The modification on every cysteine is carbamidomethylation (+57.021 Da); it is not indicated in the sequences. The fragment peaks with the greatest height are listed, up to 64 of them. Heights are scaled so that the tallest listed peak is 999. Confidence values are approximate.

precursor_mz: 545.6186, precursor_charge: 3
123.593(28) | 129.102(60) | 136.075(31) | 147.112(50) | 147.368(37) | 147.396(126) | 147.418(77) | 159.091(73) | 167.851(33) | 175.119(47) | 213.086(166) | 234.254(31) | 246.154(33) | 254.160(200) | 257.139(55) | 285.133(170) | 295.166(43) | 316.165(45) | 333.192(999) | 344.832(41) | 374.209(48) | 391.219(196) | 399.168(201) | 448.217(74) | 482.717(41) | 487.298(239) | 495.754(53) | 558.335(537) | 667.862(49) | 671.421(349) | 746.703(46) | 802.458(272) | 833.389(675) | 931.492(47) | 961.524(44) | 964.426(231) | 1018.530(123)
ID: RPHPESEMLALQAR
Certainty: secure, 99%
Other possibilities: nothing close
Molecular formula: C69H115N23O21S
Share of listed intensity explained: 55%
Backbone bonds with an ion: 11 of 13
Measured neutral mass: 1633.834 Da
Order taken from the database: R1-P2, P4-E5
Annotated peaks:
175.119 y1
246.154 y2
254.160 b2
316.165 MLA internal
374.209 y3
391.219 b3
482.717 b8²⁺
487.298 y4
558.335 y5
671.421 y6
802.458 y7
833.389 b7
931.492 y8
964.426 b8
1018.530 y9

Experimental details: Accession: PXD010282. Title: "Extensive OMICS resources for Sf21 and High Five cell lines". The study covers Spodoptera frugiperda and Trichoplusia ni. The sample: strain: High Five; material: cells; extract: tryptic peptides, high pH reversed-phase prefractionated; method: MaxQuant Andromeda peak list, HCD FTMS. Proteolytic enzyme: trypsin. Note that fragments of known charge are reported as if singly charged.